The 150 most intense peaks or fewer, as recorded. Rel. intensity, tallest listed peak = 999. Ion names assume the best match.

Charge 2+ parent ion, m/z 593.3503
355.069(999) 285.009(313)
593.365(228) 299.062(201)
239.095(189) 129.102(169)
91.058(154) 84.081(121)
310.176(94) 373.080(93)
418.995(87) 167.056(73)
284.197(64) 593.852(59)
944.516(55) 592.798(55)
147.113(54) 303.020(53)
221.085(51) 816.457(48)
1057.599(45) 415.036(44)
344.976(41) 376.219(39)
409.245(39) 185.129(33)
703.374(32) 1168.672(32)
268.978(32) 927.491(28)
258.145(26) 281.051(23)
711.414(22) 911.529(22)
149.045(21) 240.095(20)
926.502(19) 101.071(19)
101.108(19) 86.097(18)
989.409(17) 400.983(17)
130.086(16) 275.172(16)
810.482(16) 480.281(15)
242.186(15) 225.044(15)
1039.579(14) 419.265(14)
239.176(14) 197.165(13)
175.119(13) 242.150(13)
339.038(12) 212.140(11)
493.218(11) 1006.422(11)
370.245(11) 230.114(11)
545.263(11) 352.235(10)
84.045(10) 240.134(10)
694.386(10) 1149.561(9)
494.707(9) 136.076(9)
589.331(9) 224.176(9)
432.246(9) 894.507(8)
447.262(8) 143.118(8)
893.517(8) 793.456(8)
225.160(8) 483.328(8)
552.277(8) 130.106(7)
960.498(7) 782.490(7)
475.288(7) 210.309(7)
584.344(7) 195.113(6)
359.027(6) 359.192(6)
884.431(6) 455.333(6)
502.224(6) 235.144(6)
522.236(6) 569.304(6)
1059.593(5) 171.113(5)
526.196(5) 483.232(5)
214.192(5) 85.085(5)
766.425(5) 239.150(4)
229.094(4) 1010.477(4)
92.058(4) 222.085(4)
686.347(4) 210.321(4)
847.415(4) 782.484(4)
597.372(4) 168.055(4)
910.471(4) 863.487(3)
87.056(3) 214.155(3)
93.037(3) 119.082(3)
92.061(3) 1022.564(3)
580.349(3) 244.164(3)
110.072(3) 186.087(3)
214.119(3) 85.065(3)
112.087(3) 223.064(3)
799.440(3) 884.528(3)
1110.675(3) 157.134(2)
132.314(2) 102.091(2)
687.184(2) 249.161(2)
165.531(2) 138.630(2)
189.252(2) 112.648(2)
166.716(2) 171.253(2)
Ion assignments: 129.102 y1-H2O, 84.081 immonium K-NH3, 944.516 y8, 147.113 y1, 816.457 y7, 1057.599 y9, 376.219 y3, 703.374 y6, 927.491 y8-NH3, 258.145 y2-NH3, 711.414 b6, 911.529 b8, 926.502 y8-H2O, 101.071 immonium Q, 101.108 a1, 86.097 immonium L/I, 130.086 y1-NH3, 275.172 y2, 810.482 b7, 242.186 b2, 370.245 b3, 352.235 b3-H2O, 84.045 immonium Q-NH3, 694.386 b6-NH3, 589.331 y5, 224.176 b2-H2O, 894.507 b8-NH3, 447.262 b8-H2O(2+), 893.517 b8-H2O, 793.456 b7-NH3, 225.160 b2-NH3, 483.328 b4, 130.106 y1-H2O+i, 782.490 a7, 475.288 y4, 584.344 parent-H2O(2+), 359.192 y3-NH3, 455.333 a4, 214.192 a2, 85.085 immonium K-NH3+i, 686.347 y6-NH3, 597.372 b5, 87.056 immonium N, 1022.564 b9-NH3, 580.349 b5-NH3
Candidate: KLQINNVTQK
Match confidence: 0.90
Modified residues: none
Monoisotopic mass: 1184.6877 Da
Mass error: -1.4 ppm
Share of listed intensity explained: 22%
Order not fixed by the main ion series: none

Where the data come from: Organism: Nitrososphaera viennensis EN76. Sample details: strain: EN76; material: membrane fraction; medium: freshwater medium with ammonium chloride and pyruvate; setting: continuous bioreactor culture; extract: n-dodecyl-beta-D-maltoside solubilised membrane proteins, gel bands. Proteins were digested with trypsin. Measurements were performed with Q Exactive HF as the instrument. Fragments with a clear isotope pattern were recalculated as singly charged ions.